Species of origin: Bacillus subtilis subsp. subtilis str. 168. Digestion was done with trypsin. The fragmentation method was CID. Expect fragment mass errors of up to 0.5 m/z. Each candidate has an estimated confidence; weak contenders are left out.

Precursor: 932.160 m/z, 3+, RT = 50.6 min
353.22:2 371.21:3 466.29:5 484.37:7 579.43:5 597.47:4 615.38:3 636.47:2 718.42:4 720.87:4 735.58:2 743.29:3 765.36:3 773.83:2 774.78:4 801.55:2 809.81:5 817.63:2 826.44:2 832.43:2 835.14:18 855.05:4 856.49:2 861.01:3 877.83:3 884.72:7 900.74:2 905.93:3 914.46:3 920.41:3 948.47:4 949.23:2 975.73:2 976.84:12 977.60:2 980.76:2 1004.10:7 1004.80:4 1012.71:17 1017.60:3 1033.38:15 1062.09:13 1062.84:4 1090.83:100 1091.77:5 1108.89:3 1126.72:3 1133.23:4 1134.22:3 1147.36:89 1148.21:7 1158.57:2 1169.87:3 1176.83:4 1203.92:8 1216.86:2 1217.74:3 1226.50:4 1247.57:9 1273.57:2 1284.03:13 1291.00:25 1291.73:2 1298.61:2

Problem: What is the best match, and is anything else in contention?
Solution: TLSSIIGVQQVPEEETHRYGIIDPL - 99%

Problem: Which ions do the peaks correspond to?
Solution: 835.14: y14++, 948.47: y16++, 1012.71: y17++, 1062.09: y18++, 1090.83: y19++, 1147.36: y20++, 1247.57: y22++, 1291.00: y23++, 615.38: b6, 1126.72: b11, 1284.03: b23++, 371.21: b4-H2O, 484.37: b5-H2O

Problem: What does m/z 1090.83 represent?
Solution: That's y19++ at m/z 1090.83, in other words the last 19 residues (GVQQVPEEETHRYGIIDPL), charge 2+.

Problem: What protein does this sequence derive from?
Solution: UTP--glucose-1-phosphate uridylyltransferase (gtaB, Q05852), residues 152 to 176.